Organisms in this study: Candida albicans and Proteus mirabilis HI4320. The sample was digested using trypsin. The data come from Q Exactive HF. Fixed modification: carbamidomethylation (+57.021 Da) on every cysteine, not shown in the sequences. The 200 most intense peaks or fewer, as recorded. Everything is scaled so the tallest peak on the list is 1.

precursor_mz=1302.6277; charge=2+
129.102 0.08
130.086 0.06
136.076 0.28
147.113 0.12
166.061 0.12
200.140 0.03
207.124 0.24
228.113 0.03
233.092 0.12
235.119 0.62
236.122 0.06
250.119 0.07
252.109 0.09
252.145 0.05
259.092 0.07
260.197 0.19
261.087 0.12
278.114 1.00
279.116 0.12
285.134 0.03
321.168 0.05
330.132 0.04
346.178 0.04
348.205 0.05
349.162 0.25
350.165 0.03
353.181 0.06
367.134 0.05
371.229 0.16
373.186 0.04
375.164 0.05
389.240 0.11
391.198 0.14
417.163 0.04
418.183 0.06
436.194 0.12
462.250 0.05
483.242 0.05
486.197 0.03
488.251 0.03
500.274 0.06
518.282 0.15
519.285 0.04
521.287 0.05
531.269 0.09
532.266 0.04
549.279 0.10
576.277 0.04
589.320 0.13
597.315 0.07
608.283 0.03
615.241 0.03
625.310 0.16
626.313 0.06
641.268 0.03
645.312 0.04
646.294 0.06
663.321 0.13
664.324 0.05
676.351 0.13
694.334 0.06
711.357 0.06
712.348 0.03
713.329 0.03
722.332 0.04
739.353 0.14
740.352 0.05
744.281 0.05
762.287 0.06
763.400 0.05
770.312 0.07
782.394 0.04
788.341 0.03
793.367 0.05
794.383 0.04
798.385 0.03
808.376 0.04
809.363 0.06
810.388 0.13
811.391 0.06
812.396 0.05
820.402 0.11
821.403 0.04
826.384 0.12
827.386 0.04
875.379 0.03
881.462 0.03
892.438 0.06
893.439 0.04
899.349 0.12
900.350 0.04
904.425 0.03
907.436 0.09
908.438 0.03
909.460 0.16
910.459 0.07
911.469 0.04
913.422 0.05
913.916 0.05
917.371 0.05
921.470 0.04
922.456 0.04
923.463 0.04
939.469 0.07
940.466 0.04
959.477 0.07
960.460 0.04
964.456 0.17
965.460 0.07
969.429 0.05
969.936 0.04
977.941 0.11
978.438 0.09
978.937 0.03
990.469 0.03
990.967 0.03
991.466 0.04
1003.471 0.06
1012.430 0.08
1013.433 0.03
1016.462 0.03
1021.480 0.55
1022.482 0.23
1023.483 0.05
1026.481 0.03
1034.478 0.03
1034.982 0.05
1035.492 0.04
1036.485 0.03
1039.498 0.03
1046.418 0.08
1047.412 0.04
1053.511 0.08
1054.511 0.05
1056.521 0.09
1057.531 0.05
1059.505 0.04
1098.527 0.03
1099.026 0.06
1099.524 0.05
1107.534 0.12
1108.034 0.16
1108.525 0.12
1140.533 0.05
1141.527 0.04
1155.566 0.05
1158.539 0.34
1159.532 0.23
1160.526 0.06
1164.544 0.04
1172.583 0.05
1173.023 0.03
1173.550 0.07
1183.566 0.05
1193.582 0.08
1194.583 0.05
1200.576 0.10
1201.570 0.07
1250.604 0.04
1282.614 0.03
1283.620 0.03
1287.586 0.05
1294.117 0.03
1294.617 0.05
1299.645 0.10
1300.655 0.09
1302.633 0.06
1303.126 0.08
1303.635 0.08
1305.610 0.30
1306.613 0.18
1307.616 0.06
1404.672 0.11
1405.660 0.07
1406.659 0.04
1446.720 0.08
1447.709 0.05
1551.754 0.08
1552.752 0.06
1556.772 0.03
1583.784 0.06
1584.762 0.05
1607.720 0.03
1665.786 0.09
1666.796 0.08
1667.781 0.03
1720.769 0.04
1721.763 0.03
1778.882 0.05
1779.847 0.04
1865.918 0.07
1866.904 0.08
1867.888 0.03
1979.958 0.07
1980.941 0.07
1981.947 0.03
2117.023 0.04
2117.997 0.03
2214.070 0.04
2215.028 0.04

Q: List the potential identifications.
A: YNLPHNSLNFVFHGGSGSSAEEIK
Confidence: 99%

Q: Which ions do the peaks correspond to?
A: y1-H2O 129.102; y1-NH3 130.086; Y immonium 136.076; y1 147.113; internal PH-CO 207.124; internal PH 235.119; internal PH isotope 236.122; a2 250.119; internal HN 252.109; internal EE 259.092; y2 260.197; b2-NH3 261.087; b2 278.114; b2 isotope 279.116; internal FH 285.134; internal AEE 330.132; internal LPH 348.205; internal PHN 349.162; internal PHN isotope 350.165; y3-H2O 371.229; b3-H2O 373.186; y3 389.240; b3 391.198; internal SAEE 417.163; internal PHNS 436.194; internal NLPH 462.250; b4 488.251; y4-H2O 500.274; y4 518.282; y4 isotope 519.285; internal FVFH 531.269; internal PHNSL 549.279; y5 589.320; a5 597.315; b5-NH3 608.283; b5 625.310; b5 isotope 626.313; internal PHNSLN 663.321; internal PHNSLN isotope 664.324; y6 676.351; y14-NH3 2+ 694.334; a6 711.357; b6-NH3 722.332; b6 739.353; b6 isotope 740.352; a7 798.385; b7-H2O 808.376; b7-NH3 809.363; y8 820.402; y8 isotope 821.403; b7 826.384; b7 isotope 827.386; y9 907.436; y9 isotope 908.438; a8 911.469; b8 939.469; b8 isotope 940.466; y10 964.456; y10 isotope 965.460; y19 2+ 990.469; y19 2+ isotope 990.967; y19 2+ 2nd isotope 991.466; y11-H2O 1003.471; y11 1021.480; y11 isotope 1022.482; y11 2nd isotope 1023.483; b20-H2O 2+ 1034.982; b20-H2O 2+ isotope 1035.492; b9 1053.511; b9 isotope 1054.511; y21-H2O 2+ 1098.527; y21-NH3 2+ 1099.026; y21-NH3 2+ isotope 1099.524; y21 2+ 1107.534; y21 2+ isotope 1108.034; y12-H2O 1140.533; y12-H2O isotope 1141.527; y22-NH3 2+ 1155.566; y12 1158.539; a10 1172.583; b22 2+ 1173.023; b10 1200.576; b10 isotope 1201.570; b11-NH3 1282.614; b11-NH3 isotope 1283.620; y13-H2O 1287.586; p-NH3 2+ 1294.117; p-NH3 2+ isotope 1294.617; b11 1299.645; b11 isotope 1300.655; p 2+ 1302.633; p 2+ isotope 1303.126; p 2+ 2nd isotope 1303.635; y13 1305.610; y13 isotope 1306.613; y13 2nd isotope 1307.616; y14 1404.672; b12 1446.720; y15 1551.754; y15 isotope 1552.752; b13 1583.784; y16 1665.786; y16 isotope 1666.796; y17 1778.882; y18 1865.918; y19 1979.958; y20 2117.023; y21 2214.070

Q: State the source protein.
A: Fructose-bisphosphate aldolase (fbaA, B4EUH9, Proteus mirabilis), residues 253 to 276.

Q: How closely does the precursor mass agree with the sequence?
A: Error +0.1 ppm vs. calculated m/z 1302.6275.

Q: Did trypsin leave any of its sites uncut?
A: There are none.